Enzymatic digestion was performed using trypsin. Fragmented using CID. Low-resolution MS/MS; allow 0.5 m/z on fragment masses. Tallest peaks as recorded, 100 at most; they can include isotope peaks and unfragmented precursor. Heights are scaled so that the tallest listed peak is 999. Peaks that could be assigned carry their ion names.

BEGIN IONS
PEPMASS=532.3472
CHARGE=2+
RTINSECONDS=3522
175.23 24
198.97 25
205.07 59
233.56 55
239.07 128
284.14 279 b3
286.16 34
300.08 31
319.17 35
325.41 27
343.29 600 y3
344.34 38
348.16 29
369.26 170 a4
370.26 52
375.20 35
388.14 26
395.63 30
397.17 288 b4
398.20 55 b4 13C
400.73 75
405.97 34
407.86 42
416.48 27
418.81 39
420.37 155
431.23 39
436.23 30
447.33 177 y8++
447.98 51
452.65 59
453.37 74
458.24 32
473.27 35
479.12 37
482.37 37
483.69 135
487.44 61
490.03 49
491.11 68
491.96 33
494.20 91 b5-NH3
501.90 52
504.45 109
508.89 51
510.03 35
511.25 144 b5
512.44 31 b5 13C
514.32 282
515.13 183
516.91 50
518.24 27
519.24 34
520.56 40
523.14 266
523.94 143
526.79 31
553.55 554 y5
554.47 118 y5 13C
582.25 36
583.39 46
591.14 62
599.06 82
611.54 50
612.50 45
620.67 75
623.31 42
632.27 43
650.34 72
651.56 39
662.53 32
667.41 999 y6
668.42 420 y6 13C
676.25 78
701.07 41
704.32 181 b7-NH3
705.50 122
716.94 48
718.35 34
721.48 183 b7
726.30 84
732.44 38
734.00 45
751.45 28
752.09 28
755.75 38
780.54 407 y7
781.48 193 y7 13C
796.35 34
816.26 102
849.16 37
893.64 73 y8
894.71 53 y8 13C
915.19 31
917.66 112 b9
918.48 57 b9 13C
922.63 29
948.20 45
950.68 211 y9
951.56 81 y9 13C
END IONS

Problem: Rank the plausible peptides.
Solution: IGLINPLPVK
Estimated confidence: very high, 99%

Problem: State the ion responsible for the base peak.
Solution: m/z: 667.41 | Ion: y6 | Description: the last 6 residues (NPLPVK), charge 1+

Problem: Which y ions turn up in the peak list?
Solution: y3, y5, y6, y7, y8 and y9.